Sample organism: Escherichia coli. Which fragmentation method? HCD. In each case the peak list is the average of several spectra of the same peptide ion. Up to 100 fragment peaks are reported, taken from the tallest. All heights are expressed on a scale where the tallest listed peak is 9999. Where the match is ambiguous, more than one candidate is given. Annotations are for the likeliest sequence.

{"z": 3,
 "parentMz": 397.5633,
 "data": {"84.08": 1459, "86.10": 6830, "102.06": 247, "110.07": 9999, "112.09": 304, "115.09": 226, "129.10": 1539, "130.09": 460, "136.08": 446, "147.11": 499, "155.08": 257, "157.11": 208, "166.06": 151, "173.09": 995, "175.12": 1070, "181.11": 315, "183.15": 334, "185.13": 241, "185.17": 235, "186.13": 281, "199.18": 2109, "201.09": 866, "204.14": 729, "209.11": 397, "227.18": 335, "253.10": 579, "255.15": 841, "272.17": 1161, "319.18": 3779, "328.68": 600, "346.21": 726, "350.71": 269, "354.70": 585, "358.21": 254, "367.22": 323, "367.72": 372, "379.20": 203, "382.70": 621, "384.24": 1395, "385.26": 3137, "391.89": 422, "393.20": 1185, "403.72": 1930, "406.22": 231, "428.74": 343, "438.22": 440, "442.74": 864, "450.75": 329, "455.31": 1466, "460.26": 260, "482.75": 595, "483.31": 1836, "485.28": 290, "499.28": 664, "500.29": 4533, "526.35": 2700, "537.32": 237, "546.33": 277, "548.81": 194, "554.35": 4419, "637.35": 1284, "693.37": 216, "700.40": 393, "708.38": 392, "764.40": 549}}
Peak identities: 175.12 -> y1 +R | 272.17 -> y2 +P | 385.26 -> y3 +L | 500.29 -> y4 +D | 637.35 -> y5 +H | 319.18 -> y5++ | 708.38 -> y6 +A | 354.70 -> y6++ | 384.24 -> b4 | 483.31 -> b5 +V | 554.35 -> b6 +A | 346.21 -> b7++ +H | 403.72 -> b8++ +D | 460.26 -> b9++ +L | 157.11 -> y1-H2O | 255.15 -> y2-NH3 | 367.22 -> b4-NH3 | 537.32 -> b6-NH3 | 455.31 -> a5 | 526.35 -> a6 | 391.89 -> parent-NH3+++ | 181.11 -> internal AH-CO | 209.11 -> internal AH | 253.10 -> internal HD | 86.10 -> imm(L/I) | 110.07 -> imm(H) | 112.09 -> imm(R-NH3)
Matches:
- RIGGVAHDLPR (firm)
Molecular formula: C51H87N19O14; Share of listed intensity explained: 72%; Source protein: NADH-quinone oxidoreductase subunit C/D (nuoC, P33599); Protein positions: 360-370; Taxon: Escherichia coli; Residues the ladder does not order: R1-G4